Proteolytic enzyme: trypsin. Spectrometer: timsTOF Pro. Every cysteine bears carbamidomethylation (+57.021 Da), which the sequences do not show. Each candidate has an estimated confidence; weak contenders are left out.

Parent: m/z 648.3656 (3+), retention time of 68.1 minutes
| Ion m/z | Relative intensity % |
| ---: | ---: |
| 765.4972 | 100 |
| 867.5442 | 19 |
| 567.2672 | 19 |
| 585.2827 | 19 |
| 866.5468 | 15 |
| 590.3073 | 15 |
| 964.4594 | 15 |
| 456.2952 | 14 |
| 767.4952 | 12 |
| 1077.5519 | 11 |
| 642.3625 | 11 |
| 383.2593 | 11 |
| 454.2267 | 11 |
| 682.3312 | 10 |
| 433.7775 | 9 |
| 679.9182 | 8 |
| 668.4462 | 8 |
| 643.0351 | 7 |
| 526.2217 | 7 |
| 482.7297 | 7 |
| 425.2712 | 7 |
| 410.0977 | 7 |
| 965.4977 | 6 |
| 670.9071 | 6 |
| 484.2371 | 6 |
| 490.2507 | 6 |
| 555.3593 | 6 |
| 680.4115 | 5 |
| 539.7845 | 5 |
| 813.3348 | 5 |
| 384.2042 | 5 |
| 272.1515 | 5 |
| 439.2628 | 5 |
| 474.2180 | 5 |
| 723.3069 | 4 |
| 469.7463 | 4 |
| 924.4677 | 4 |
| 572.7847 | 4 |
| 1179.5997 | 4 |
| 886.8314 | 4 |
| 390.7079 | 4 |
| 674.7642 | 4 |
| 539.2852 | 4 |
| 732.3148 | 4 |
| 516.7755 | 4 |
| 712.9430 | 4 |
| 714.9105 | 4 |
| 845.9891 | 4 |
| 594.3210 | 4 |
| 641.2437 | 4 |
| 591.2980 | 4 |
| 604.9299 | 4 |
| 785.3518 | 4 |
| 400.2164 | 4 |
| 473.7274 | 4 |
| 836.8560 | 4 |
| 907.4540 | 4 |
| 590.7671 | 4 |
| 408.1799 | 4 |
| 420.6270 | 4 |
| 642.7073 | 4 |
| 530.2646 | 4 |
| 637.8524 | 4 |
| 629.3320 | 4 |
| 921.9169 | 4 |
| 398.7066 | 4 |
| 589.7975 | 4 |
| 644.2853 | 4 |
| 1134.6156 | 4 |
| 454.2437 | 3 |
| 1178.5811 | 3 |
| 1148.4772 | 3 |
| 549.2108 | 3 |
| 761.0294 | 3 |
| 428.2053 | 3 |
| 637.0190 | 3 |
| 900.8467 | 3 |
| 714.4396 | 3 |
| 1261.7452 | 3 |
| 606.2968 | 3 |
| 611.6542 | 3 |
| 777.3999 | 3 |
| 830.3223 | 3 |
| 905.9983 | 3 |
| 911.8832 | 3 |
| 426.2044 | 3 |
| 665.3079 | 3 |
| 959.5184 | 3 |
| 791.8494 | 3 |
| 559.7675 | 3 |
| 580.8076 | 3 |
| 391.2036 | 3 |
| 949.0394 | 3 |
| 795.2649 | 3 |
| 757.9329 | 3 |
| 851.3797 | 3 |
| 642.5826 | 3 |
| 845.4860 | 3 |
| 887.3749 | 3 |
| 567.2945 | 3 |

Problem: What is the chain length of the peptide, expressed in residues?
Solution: 18 residues in total.

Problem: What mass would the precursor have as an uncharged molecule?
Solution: Applying (m/z − 1.00728) × 3 yields 1942.075 Da.

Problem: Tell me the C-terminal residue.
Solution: That is arginine (R).

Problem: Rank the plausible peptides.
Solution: HVFNSPPQGLTPLVPALR
How sure: confident, 99%

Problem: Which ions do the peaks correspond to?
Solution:
383.26,y(7)^2+
384.20,b(3)
400.22,internal-QGLT
425.27,y(8)-17^2+
433.78,y(8)^2+
439.26,y(4)-17
454.23,b(8)^2+
456.30,y(4)
473.73,b(9)-18^2+
474.22,b(9)-17^2+
482.73,b(9)^2+
530.26,b(10)-18^2+
539.29,b(10)^2+
539.78,b(10)^2+ M+1
555.36,y(5)
567.27,b(5)-18
580.81,b(11)-18^2+
585.28,b(5)
589.80,b(11)^2+
629.33,b(12)-18^2+
642.36,parent-18^3+
665.31,b(6)-17
668.45,y(6)
670.91,y(13)-18^2+
679.92,y(13)^2+
682.33,b(6)
714.91,y(14)-17^2+
765.50,y(7)
845.49,y(16)-17^2+
845.99,y(16)-17^2+ M+1
866.55,y(8)
907.45,b(8)
964.46,b(9)
1077.55,b(10)
1178.58,b(11)
1261.75,y(12)

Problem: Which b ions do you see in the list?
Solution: b3, b5, b6, b8, b9, b10 and b11.

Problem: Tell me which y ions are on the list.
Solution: y4, y5, y6, y7, y8, y12 and y13.

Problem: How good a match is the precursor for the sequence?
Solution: Error in ppm: -2.0 (calculated m/z 648.3669).